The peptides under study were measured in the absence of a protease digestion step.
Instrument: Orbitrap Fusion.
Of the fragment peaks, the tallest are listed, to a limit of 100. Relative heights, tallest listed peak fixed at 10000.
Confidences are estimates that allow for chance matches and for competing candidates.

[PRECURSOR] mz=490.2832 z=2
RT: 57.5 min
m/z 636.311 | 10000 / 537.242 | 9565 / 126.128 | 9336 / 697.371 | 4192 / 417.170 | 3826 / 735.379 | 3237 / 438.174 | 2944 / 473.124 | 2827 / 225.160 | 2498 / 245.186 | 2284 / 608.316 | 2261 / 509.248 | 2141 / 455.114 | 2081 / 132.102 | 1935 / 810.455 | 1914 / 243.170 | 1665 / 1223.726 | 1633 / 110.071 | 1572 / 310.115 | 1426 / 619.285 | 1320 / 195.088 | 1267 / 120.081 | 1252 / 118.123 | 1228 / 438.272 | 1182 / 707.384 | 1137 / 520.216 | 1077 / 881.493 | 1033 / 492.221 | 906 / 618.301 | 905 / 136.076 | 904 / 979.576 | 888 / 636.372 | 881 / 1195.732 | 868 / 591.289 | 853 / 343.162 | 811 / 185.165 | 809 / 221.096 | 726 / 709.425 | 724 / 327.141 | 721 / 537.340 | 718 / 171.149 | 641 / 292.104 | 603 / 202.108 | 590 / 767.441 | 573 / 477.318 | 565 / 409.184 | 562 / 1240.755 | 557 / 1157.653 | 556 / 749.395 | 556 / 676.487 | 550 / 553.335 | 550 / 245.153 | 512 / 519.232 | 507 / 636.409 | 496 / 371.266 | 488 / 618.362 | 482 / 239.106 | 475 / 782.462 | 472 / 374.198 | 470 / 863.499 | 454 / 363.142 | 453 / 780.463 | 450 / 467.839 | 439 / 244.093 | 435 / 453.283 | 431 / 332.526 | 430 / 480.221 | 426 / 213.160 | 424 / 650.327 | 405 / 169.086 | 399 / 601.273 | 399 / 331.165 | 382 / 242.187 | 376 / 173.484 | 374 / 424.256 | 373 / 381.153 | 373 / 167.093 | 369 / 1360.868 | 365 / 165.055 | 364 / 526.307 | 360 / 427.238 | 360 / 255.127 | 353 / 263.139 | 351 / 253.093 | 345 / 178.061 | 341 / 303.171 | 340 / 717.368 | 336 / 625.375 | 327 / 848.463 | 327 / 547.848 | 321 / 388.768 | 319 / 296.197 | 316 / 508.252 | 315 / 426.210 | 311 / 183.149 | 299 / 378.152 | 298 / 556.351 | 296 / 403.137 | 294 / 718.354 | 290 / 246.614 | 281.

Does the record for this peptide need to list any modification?
No, none to report.

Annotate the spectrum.
imm(H) (110.071); y1 (132.102); a2 (167.093); b2 (195.088); y2 (245.186); b3-H2O (292.104); b3 (310.115); int(DQV) (343.162); int(HDQ) (381.153); b4 (438.174); int(HDQV) (480.221); a5 (509.248); b5-H2O (519.232); b5-NH3 (520.216); b5 (537.242); a6 (608.316); b6-H2O (618.301); b6-NH3 (619.285); b6 (636.311); a7 (707.384); b7-H2O (717.368); b7-NH3 (718.354); b7 (735.379); b8 (848.463)

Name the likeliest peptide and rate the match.
GHDQVVVLL
Confidence: firm
Lower-ranked matches: n/a